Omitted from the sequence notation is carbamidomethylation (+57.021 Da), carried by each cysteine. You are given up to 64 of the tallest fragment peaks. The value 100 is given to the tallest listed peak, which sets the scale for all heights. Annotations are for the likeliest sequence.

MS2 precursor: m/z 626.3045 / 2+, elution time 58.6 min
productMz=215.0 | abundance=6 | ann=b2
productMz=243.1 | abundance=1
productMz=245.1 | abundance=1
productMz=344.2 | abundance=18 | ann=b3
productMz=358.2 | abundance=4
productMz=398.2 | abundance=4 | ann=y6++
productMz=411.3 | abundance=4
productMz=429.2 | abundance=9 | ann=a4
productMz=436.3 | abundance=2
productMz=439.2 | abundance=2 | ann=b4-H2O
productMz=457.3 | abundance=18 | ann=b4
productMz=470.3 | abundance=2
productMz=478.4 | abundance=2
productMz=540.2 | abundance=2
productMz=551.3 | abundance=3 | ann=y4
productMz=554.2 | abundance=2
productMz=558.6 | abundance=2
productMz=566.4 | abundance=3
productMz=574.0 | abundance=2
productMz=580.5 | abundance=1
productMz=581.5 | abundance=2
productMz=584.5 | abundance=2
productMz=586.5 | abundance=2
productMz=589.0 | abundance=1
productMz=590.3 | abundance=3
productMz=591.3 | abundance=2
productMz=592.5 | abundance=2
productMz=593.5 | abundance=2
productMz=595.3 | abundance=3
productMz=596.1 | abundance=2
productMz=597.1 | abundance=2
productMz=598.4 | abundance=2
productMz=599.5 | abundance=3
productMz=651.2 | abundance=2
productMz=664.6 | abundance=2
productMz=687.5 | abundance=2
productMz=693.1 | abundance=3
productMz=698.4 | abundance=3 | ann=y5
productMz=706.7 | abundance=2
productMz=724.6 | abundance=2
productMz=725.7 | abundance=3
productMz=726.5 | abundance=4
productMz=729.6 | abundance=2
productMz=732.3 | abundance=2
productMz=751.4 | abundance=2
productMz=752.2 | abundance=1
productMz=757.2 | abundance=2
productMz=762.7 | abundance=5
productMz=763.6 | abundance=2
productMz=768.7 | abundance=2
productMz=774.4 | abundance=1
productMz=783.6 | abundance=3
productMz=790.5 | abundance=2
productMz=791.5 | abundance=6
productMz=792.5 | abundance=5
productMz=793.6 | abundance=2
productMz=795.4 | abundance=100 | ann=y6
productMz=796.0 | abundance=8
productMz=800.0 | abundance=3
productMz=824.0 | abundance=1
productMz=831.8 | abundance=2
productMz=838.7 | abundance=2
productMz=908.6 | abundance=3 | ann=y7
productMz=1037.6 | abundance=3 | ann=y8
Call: VDEIPFDFNR
P(correct): 99%
PTMs: none; Formula: C57H82N14O18; Monoisotopic mass: 1250.5932 Da; Error: +1.0 ppm; Bond coverage: 5 of 9; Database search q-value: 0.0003

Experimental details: Digestion: trypsin. MS2 resolution: low (0.5 m/z tolerance).